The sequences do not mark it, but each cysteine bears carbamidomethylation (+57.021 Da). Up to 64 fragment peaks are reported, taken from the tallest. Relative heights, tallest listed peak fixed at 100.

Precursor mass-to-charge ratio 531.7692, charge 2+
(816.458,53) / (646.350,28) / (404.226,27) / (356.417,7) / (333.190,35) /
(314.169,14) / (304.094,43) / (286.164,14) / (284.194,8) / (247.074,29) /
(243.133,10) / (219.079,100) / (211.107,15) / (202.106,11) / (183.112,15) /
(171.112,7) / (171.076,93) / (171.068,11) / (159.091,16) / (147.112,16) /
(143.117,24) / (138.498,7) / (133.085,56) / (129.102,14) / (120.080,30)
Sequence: DMGILEAWK
Conf.: almost certain, 99%
Elemental formula: C48H75N11O14S
Calculated mass: 1061.5216 Da
Mass error: +2.1 ppm
Explained intensity: 62%
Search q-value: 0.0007
Protein: PC3-like endoprotease variant B (LOC116304938, A0A6P8ITN1)
Precursor neutral mass: 1061.524 Da
Specificity: one end was not made by the enzyme
Matched peaks: 219.079 = a2+; 816.458 = y7+; 304.094 = b3+; 333.190 = y2+; 247.074 = b2+; 646.350 = y5+; 404.226 = y3+; 143.117 = internal GI-CO; 159.091 = imm(W); 147.112 = y1+; 129.102 = y1-H2O+; 314.169 = internal LEA; 243.133 = internal LE; 284.194 = internal GIL; 171.112 = internal GI

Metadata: Material from Actinia fragacea was analysed. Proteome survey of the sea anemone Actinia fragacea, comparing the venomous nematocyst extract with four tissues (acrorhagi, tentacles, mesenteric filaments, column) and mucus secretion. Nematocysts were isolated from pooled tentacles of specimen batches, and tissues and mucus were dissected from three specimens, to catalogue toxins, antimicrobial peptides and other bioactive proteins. Protein digestion was performed with trypsin. The instrument in this experiment was Q Exactive HF.